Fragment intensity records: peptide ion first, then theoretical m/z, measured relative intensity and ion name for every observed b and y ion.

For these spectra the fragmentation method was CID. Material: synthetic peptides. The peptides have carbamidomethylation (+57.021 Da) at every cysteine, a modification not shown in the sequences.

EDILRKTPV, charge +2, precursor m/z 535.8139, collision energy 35
215.14 84 y2
245.08 6 b2
314.18 1 b5 2+
316.19 15 y3
357.24 5 y6 2+
358.16 5 b3
378.22 1 b6 2+
413.78 100 y7 2+
428.75 10 b7 2+
444.28 6 y4
471.24 28 b4
471.29 28 y8 2+
477.27 50 b8 2+
600.38 9 y5
627.35 8 b5
713.47 8 y6
755.44 49 b6
826.55 5 y7
856.49 60 b7
941.58 1 y8
953.54 2 b8

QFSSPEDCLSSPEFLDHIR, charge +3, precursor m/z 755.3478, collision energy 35
213.13 1 y3 2+
270.65 1 y4 2+
276.13 2 b2
288.20 1 y2
327.19 1 y5 2+
363.17 1 b3
400.72 2 y6 2+
425.26 3 y3
450.20 1 b4
465.25 1 y7 2+
513.77 17 y8 2+
540.29 5 y4
547.25 1 b5
557.29 12 y9 2+
600.80 10 y10 2+
653.37 4 y5
657.35 7 y11 2+
676.29 1 b6
737.36 41 y12 2+
791.32 1 b7
794.87 13 y13 2+
800.44 4 y6
859.40 3 y14 2+
907.92 100 y15 2+
929.48 1 y7
951.35 13 b8
951.44 13 y16 2+
994.95 43 y17 2+
1026.54 15 y8
1045.46 2 b18 2+
1064.44 1 b9
1068.49 1 y18 2+
1113.57 3 y9
1151.47 1 b10
1200.60 4 y10
1238.50 1 b11
1313.68 1 y11
1335.55 1 b12
1464.59 1 b13
1473.72 1 y12
1839.77 1 b16

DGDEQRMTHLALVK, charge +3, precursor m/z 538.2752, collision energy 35
173.06 3 b2
180.14 1 y3 2+
246.18 5 y2
272.20 1 y5 2+
288.08 7 b3
340.73 9 y6 2+
351.15 2 b6 2+
359.27 3 y3
391.25 4 y7 2+
416.67 2 b7 2+
417.13 3 b4
430.30 12 y4
456.77 4 y8 2+
467.19 5 b8 2+
543.39 8 y5
545.18 1 b5
592.26 20 b10 2+
598.85 26 y10 2+
627.78 62 b11 2+
663.37 29 y11 2+
680.45 15 y6
684.32 100 b12 2+
701.28 5 b6
720.89 29 y12 2+
733.86 52 b13 2+
749.40 7 y13 2+
781.49 3 y7
832.33 4 b7
912.53 2 y8
933.37 8 b8
1068.63 1 y9
1070.43 2 b9
1196.69 1 y10

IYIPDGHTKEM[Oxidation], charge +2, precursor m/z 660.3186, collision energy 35
277.15 43 b2
295.10 1 y2
331.15 1 y5 2+
359.66 1 y6 2+
390.24 10 b3
417.18 1 y7 2+
423.19 3 y3
449.23 1 b8 2+
465.70 55 y8 2+
487.29 1 b4
513.27 5 b9 2+
522.24 48 y9 2+
524.24 6 y4
577.80 3 b10 2+
602.32 1 b5
603.78 5 y10 2+
661.30 1 y5
718.32 7 y6
796.40 3 b7
833.35 2 y7
897.45 1 b8
930.40 100 y8
1025.54 3 b9
1043.48 6 y9
1154.58 3 b10
1206.55 1 y10

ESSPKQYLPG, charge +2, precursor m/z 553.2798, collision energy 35
173.09 41 y2
217.08 1 b2
265.13 1 b5 2+
286.18 3 y3
304.11 1 b3
329.16 1 b6 2+
353.20 1 y6 2+
401.17 1 b4
401.73 1 y7 2+
445.24 2 y8 2+
449.24 1 y4
467.24 5 b8 2+
488.76 1 y9 2+
515.76 6 b9 2+
529.26 1 b5
577.30 1 y5
657.32 1 b6
705.39 1 y6
802.45 4 y7
820.38 2 b7
889.48 1 y8
933.47 100 b8
976.51 1 y9

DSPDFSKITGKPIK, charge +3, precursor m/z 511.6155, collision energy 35
147.11 1 y1
179.13 1 y3 2+
203.07 9 b2
243.18 1 y4 2+
260.20 2 y2
271.69 1 y5 2+
300.12 1 b3
322.21 4 y6 2+
357.25 2 y3
378.75 3 y7 2+
389.17 1 b7 2+
415.15 1 b4
442.80 1 y8 2+
485.34 3 y4
486.32 7 y9 2+
524.75 1 b10 2+
542.37 5 y5
559.85 8 y10 2+
562.21 1 b5
588.80 1 b11 2+
617.36 15 y11 2+
637.32 5 b12 2+
643.41 8 y6
649.25 1 b6
665.89 100 y12 2+
693.87 4 b13 2+
709.41 1 y13 2+
756.50 1 y7
777.34 1 b7
884.59 1 y8
890.43 1 b8
971.62 1 y9
991.47 1 b9
1048.49 1 b10
1176.59 1 b11
1273.64 1 b12

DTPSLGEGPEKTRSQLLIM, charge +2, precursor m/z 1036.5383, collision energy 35
314.13 1 b3
376.23 1 y3
401.17 1 b4
489.31 1 y4
514.25 1 b5
556.27 1 b11 2+
571.27 1 b6
606.79 1 b12 2+
617.37 1 y5
658.37 1 y11 2+
684.84 4 b13 2+
686.88 2 y12 2+
700.31 5 b7
704.40 1 y6
728.36 1 b14 2+
751.41 1 y13 2+
757.34 2 b8
779.92 5 y14 2+
792.39 3 b15 2+
836.46 5 y15 2+
848.93 12 b16 2+
854.39 41 b9
860.50 6 y7
879.97 2 y16 2+
905.47 34 b17 2+
962.01 34 b18 2+
979.02 100 y18 2+
983.43 2 b10
1089.64 8 y9
1111.53 6 b11
1212.57 2 b12
1218.69 1 y10
1315.74 9 y11
1368.68 3 b13
1372.76 26 y12
1455.71 1 b14
1501.80 3 y13
1558.83 10 y14
1583.77 1 b15
1671.91 1 y15
1696.85 1 b16
1758.94 1 y16
1809.93 1 b17
1855.99 1 y17
1923.02 1 b18

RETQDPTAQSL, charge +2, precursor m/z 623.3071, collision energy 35
219.13 18 y2
286.15 2 b2
347.19 15 y3
364.17 1 b6 2+
387.20 2 b3
414.70 1 b7 2+
418.23 4 y4
450.21 7 b8 2+
514.24 28 b9 2+
515.26 17 b4
519.28 1 y5
557.76 100 b10 2+
616.33 23 y6
630.28 33 b5
727.34 2 b6
731.36 11 y7
828.38 18 b7
859.42 1 y8
899.42 47 b8
960.46 2 y9
1027.48 46 b9
1114.51 1 b10

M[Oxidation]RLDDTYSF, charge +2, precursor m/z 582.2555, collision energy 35
166.09 5 y1
253.12 52 y2
304.14 1 b2
324.14 1 b5 2+
374.67 1 b6 2+
416.18 8 y3
417.23 6 b3
456.20 11 b7 2+
499.72 95 b8 2+
508.74 2 y8 2+
517.23 6 y4
532.25 5 b4
632.26 2 y5
647.28 10 b5
747.28 1 y6
748.33 20 b6
860.37 2 y7
911.39 100 b7
998.42 43 b8
1016.47 1 y8

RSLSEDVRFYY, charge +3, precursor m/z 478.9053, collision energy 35
179.12 1 b3 2+
182.08 18 y1
244.14 1 b2
287.15 1 b5 2+
344.67 4 b6 2+
345.14 4 y2
357.22 2 b3
374.19 1 y5 2+
394.20 4 b7 2+
431.71 3 y6 2+
444.26 2 b4
472.25 6 b8 2+
492.21 2 y3
496.23 1 y7 2+
539.75 2 y8 2+
545.79 7 b9 2+
573.30 3 b5
596.29 1 y9 2+
627.32 100 b10 2+
648.31 4 y4
688.33 3 b6
747.38 1 y5
787.39 1 b7
862.41 1 y6
991.45 1 y7

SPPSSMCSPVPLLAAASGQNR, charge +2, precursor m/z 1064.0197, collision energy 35
369.18 2 b4
417.22 1 y3
456.21 2 b5
474.24 5 y4
549.31 1 y11 2+
561.27 11 y5
587.25 5 b6
632.31 13 y6
647.37 1 y13 2+
703.35 23 y7
747.28 9 b7
774.39 26 y8
834.31 11 b8
879.93 2 y17 2+
887.47 18 y9
923.45 1 y18 2+
931.36 2 b9
971.98 37 y19 2+
1000.55 4 y10
1020.50 26 y20 2+
1030.43 42 b10
1097.61 100 y11
1127.49 1 b11
1196.67 4 y12
1240.57 10 b12
1293.73 54 y13
1353.65 12 b13
1380.76 33 y14
1424.69 12 b14
1495.73 7 b15
1540.79 22 y15
1566.77 9 b16
1653.80 3 b17
1671.83 7 y16
1710.82 1 b18
1758.86 4 y17
1838.88 2 b19
1845.89 3 y18
1942.95 10 y19
1952.92 1 b20

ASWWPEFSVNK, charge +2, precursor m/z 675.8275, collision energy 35
261.16 1 y2
297.67 1 y5 2+
345.16 10 b3
360.22 1 y3
447.26 6 y4
531.24 24 b4
594.32 3 y5
596.79 34 y9 2+
628.29 1 b5
640.31 2 y10 2+
723.37 2 y6
757.33 2 b6
820.42 100 y7
904.40 5 b7
991.43 1 b8
1006.50 25 y8
1090.50 2 b9
1192.58 1 y9
1204.54 2 b10

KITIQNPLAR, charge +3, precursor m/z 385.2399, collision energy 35
123.58 1 y2 2+
172.12 1 b3 2+
175.12 3 y1
180.12 1 y3 2+
228.65 47 y4 2+
228.66 47 b4 2+
242.19 6 b2
246.16 14 y2
285.67 18 y5 2+
292.69 58 b5 2+
343.23 7 b3
349.70 59 y6 2+
349.71 59 b6 2+
359.24 12 y3
398.24 5 b7 2+
406.24 3 y7 2+
454.78 7 b8 2+
456.29 100 y4
456.32 100 b4
490.30 2 b9 2+
513.31 3 y9 2+
570.34 31 y5
584.38 17 b5
698.39 14 y6
698.42 14 b6
811.48 1 y7